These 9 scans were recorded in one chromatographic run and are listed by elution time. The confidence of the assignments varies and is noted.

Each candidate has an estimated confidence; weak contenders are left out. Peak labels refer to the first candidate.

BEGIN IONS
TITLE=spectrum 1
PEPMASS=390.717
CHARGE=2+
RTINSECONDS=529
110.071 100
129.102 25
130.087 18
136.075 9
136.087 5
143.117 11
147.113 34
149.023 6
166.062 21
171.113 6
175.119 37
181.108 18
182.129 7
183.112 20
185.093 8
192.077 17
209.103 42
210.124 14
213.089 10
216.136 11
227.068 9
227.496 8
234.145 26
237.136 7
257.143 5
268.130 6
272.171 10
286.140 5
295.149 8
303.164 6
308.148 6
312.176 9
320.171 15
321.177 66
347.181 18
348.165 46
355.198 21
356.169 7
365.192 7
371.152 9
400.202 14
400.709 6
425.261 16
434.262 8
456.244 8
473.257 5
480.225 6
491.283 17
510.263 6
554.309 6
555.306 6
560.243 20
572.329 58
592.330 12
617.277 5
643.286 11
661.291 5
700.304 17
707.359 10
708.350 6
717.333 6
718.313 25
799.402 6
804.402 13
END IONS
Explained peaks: no assignments
Sequence: not identified
Several fragments fit a peptide of similar m/z: QVHPDTGISSK, charge 3, m/z 390.20; its peaks: y(1) 147.113, y(2) 234.145, y(3) 321.177, b(3) 365.192, y(4) 434.262, y(5) 491.283, y(6) 592.330, y(7) 707.359

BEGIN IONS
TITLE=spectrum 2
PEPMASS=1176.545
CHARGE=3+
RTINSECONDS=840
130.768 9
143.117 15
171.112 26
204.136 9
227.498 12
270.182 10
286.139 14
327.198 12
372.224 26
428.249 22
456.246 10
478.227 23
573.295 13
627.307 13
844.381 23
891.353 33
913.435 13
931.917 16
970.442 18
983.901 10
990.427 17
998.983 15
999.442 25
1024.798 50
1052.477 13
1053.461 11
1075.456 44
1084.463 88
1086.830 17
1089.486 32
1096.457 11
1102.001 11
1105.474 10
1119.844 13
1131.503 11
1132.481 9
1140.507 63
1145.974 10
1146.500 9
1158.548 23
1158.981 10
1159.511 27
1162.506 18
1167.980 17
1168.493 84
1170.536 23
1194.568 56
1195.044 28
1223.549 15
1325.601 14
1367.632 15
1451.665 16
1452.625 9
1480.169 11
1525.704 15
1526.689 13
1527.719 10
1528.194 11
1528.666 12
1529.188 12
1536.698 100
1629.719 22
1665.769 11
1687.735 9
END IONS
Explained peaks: no assignments
Sequence: not identified

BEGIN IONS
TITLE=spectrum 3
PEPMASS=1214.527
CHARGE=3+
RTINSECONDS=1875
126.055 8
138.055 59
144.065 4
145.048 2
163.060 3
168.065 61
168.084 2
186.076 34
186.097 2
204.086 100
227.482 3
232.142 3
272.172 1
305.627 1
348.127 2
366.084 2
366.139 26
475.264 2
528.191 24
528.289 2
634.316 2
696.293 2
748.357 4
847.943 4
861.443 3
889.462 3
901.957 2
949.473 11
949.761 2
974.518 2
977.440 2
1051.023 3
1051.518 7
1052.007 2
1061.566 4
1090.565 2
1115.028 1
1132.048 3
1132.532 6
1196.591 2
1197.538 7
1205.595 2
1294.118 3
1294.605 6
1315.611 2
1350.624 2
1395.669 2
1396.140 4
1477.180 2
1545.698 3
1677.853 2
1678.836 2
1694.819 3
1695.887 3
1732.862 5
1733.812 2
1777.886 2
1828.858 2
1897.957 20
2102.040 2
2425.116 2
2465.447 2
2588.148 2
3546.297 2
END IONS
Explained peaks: no assignments
Sequence: no confident match

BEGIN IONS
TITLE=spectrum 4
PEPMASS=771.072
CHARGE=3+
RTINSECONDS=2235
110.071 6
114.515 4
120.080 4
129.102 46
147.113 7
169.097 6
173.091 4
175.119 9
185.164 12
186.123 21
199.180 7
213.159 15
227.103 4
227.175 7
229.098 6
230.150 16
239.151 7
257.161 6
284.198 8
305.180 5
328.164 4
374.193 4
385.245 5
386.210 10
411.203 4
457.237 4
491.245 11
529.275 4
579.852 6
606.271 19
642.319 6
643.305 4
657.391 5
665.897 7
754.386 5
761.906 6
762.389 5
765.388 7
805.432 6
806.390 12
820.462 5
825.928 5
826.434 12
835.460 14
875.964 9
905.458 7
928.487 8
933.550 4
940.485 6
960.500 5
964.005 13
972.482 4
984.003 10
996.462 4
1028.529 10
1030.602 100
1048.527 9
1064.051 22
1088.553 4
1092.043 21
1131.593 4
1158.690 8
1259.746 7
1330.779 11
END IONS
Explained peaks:
mz,ion
120.080,b(3)-H2O^2
129.102,y(1)-H2O
147.113,y(1)
169.097,b(2)-NH3
186.123,b(2)
239.151,b(3)-H2O
257.161,b(3)
305.180,y(3)
386.210,b(4)
457.237,b(5)
491.245,y(5)
643.305,b(7)
Sequence: GKAEAADLRPGDIIVSINGESAK
Confidence: fair, 70%
Close rivals: none of these [speculative, 30%]

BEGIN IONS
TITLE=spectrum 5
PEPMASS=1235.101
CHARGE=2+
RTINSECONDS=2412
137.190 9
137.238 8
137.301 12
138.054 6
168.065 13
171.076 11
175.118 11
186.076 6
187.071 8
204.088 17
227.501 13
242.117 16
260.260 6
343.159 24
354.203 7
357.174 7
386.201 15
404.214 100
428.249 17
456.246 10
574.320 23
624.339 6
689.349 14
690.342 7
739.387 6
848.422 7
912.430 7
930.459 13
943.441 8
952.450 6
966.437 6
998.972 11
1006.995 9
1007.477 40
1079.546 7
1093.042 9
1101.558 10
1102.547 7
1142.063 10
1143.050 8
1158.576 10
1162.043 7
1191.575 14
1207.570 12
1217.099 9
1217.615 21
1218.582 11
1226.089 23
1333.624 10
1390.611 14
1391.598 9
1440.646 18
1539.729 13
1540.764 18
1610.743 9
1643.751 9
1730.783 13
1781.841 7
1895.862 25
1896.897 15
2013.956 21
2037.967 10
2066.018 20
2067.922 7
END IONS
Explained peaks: no assignments
Sequence: unknown

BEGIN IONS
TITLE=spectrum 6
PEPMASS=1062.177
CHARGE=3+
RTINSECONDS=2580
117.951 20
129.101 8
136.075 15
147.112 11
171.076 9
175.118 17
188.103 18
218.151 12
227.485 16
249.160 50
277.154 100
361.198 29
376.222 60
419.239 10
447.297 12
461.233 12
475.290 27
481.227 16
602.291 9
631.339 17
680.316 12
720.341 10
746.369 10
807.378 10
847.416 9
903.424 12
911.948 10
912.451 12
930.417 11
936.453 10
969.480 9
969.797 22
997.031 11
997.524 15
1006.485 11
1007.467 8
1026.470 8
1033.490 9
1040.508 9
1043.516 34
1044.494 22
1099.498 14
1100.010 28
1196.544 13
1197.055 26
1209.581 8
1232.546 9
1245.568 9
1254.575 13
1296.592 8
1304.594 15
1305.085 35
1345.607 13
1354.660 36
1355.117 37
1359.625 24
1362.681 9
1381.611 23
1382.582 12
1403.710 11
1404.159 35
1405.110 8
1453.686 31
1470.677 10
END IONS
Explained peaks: no assignments
Sequence: unassigned

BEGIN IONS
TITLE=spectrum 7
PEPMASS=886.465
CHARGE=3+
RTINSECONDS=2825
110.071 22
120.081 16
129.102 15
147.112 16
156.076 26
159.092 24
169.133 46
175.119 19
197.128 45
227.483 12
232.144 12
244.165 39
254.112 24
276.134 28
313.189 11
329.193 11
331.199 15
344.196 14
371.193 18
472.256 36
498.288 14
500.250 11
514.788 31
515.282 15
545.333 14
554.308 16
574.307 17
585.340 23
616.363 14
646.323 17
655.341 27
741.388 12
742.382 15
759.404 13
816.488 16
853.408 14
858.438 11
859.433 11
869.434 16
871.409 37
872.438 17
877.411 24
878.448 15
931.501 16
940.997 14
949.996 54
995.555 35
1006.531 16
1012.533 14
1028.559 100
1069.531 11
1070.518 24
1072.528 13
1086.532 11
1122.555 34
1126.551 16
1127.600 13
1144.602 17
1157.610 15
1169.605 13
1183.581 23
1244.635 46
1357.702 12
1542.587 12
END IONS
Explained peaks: no assignments
Sequence: no confident match

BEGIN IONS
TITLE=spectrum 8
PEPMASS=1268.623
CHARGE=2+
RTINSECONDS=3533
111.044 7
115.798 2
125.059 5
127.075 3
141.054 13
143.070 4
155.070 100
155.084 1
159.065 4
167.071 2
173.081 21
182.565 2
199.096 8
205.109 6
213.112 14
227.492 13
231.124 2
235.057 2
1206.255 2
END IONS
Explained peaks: no assignments
Sequence: unknown

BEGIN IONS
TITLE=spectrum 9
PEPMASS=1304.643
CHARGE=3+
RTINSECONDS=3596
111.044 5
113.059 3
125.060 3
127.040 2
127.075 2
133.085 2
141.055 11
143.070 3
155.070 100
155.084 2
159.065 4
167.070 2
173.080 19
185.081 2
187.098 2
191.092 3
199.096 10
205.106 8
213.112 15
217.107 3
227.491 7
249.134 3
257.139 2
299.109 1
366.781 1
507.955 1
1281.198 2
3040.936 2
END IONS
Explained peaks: no assignments
Sequence: none found

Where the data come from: The sample originates from Bos taurus. Conditions of this sample: strain: Holstein; material: rumen epithelium. Protease used: trypsin. Precursors were fragmented using HCD; instrument: Q Exactive HF.